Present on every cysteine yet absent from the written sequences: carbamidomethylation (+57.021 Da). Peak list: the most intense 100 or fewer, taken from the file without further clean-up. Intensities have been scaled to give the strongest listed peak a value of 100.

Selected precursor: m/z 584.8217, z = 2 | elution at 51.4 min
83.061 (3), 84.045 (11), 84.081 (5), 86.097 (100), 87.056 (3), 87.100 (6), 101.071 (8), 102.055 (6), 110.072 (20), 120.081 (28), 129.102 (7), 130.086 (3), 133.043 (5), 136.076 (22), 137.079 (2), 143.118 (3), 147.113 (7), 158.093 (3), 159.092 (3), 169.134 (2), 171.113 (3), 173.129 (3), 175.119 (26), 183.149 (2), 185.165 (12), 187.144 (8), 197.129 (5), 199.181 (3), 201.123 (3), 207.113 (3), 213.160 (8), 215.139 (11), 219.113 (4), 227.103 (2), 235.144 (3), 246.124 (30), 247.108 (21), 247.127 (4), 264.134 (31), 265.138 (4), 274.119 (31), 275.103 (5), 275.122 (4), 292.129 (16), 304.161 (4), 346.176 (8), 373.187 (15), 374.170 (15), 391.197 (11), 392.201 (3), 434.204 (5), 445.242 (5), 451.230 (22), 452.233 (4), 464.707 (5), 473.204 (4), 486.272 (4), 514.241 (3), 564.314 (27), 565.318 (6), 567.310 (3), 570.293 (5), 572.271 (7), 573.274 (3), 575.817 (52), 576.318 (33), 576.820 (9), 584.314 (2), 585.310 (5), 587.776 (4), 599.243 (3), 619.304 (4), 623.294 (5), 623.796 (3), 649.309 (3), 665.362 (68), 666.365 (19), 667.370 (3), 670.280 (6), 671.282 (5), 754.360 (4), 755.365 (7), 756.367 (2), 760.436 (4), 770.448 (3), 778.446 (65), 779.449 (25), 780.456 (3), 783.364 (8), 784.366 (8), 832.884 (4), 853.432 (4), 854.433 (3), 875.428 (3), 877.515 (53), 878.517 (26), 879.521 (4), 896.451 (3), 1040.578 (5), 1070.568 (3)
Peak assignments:
175.119  y(1)
304.161  y(2)
451.230  y(3)
564.314  y(4)
665.362  y(5)
778.446  y(6)
877.515  y(7)
1040.578  y(8)
292.129  b(2)
391.197  b(3)
158.093  y(1)-NH3
434.204  y(3)-NH3
760.436  y(6)-H2O
274.119  b(2)-H2O
275.103  b(2)-NH3
373.187  b(3)-H2O
374.170  b(3)-NH3
486.272  b(4)-H2O
101.071  a(1)
264.134  a(2)
575.817  precursor-H2O^2
185.165  int. VL-CO
187.144  int. LT-CO
197.129  int. LT-H2O
213.160  int. VL
215.139  int. LT
84.045  immonium E-H2O
86.097  immonium L/I
102.055  immonium E
120.081  immonium F
136.076  immonium Y
87.100  immonium L/I M+1
137.079  immonium Y M+1
265.138  a(2) M+1
275.122  b(2)-H2O M+1
392.201  b(3) M+1
452.233  y(3) M+1
565.318  y(4) M+1
576.318  precursor-H2O^2 M+1
576.820  precursor-H2O^2 M+2
666.365  y(5) M+1
667.370  y(5) M+2
779.449  y(6) M+1
780.456  y(6) M+2
878.517  y(7) M+1
879.521  y(7) M+2
Plausible peptides:
1. QYVLTIFER	99%
PTMs: none
Theoretical neutral mass: 1167.6288 Da
Error: +0.0 ppm
Intensity explained: 75%
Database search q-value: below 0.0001
Protein: Homoserine kinase (thrB, Q0K848)
Position in protein: 51-59
Species: Cupriavidus necator
Measured neutral mass: 1167.629 Da

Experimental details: Organism(s): Cupriavidus necator H16. Experimental condition: strain: H16 (DSM 428); genome: GCA_000009285.2; material: whole cells; setting: chemostat steady state; medium: minimal medium, ammonium limitation (fructose carbon source); dilution rate: 0.20 per hour. The digesting enzyme was trypsin. Spectra were acquired by HCD fragmentation; the instrument was Q Exactive HF.